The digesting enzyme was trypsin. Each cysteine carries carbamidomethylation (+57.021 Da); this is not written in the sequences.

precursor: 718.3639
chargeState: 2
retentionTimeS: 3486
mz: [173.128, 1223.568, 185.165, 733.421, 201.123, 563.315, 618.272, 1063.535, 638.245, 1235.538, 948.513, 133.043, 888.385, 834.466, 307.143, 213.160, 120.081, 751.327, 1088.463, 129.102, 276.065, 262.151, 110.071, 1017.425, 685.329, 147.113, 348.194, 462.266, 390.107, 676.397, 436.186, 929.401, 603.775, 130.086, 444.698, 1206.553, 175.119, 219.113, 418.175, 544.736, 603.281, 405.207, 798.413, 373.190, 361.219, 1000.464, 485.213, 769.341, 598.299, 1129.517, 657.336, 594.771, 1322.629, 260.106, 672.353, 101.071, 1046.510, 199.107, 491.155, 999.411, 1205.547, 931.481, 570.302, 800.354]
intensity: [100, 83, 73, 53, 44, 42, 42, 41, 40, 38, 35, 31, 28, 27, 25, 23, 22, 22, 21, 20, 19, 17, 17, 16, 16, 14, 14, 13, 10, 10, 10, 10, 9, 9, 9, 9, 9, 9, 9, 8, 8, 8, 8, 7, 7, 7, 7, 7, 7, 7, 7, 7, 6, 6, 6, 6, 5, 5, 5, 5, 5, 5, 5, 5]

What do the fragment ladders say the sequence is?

For the precursor at m/z 718.3639 in charge state 2+, the neutral mass is 1434.713 Da.

y ions in order from the C-terminus, measured from water plus a proton (19.018):
y1 175.119: +156.101 = R
y2 262.151: +87.032 = S
y3 361.219: +99.068 = V
y4 462.266: +101.047 = T
y5 563.315: +101.049 = T
y6 676.397: +113.082 = L/I
y7 733.421: +57.024 = G
y8 834.466: +101.045 = T
y9 948.513: +114.047 = N
y10 1063.535: +115.022 = D
y11 1223.568: +160.033 = C(+57.02)
y12 1322.629: +99.061 = V
MH+ minus the last y ion: 113.09 = L/I

From the N-terminus, the b series, with one proton (1.007) as its origin:
b2 213.160: +212.153 = a gap that may be L/I + V (this step gives no order)
b3 373.190: +160.030 = C(+57.02)

The matched peptide reads IVCDNTGITTVSR and has a calculated mass of 1434.714 Da. The mass differences alone cannot distinguish L from I.

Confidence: near certain, 99%
Fragment annotation:
133.043  C(cam) immonium
173.128  internal TV-CO
175.119  y1
185.165  a2
201.123  internal TV
213.160  b2
260.106  internal VC
262.151  y2
276.065  internal CD
361.219  y3
373.190  b3
390.107  internal CDN
462.266  y4
491.155  internal CDNT
563.315  y5
603.281  y11-H2O++
603.775  y11-NH3++
676.397  y6
733.421  y7
834.466  y8
931.481  y9-NH3
948.513  y9
1046.510  y10-NH3
1063.535  y10
1205.547  y11-H2O
1223.568  y11
1322.629  y12